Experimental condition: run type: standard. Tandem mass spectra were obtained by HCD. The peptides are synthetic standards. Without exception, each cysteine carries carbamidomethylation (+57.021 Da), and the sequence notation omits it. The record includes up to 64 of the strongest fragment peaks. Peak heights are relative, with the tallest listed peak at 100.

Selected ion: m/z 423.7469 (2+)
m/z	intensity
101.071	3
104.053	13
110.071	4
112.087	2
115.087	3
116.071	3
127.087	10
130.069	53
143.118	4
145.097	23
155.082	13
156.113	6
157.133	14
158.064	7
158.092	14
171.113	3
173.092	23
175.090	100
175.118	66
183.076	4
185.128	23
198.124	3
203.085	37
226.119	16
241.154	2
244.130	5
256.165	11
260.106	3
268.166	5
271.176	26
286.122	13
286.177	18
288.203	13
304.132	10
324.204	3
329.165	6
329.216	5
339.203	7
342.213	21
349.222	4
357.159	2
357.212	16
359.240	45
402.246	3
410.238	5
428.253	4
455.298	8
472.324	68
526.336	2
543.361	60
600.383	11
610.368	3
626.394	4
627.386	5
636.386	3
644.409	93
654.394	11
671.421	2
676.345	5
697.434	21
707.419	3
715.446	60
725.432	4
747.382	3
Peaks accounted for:
| m/z | ion |
|---|---|
| 104.05 | imm M |
| 112.09 | imm R-NH3 |
| 145.10 | int(AT-CO) |
| 155.08 | int(AT-H2O) |
| 157.13 | int(AL-CO) |
| 158.09 | y1-NH3 |
| 173.09 | int(AT) |
| 175.09 | a2 |
| 175.12 | y1 |
| 185.13 | int(AL) |
| 203.09 | b2 |
| 226.12 | int(ATA-H2O) |
| 244.13 | int(ATA) |
| 256.17 | int(ALA) |
| 268.17 | int(TAL-H2O) |
| 271.18 | y2-NH3 |
| 286.12 | b3-H2O |
| 286.18 | int(TAL) |
| 288.20 | y2 |
| 304.13 | b3 |
| 342.21 | y3-NH3 |
| 349.22 | y7-H2O++ |
| 357.16 | b4-H2O |
| 357.21 | int(ATAL) |
| 359.24 | y3 |
| 455.30 | y4-NH3 |
| 472.32 | y4 |
| 526.34 | y5-NH3 |
| 543.36 | y5 |
| 626.39 | y6-H2O |
| 627.39 | y6-NH3 |
| 644.41 | y6 |
| 697.43 | y7-H2O |
| 715.45 | y7 |
Possible peptides: {"MATALALR": "secure"}
Calculated monoisotopic mass: 845.4793 Da | Matched intensity: 82% | Cleavages seen: 7 of 7 | Measured neutral mass: 845.479 Da | Stretches of unproven order: none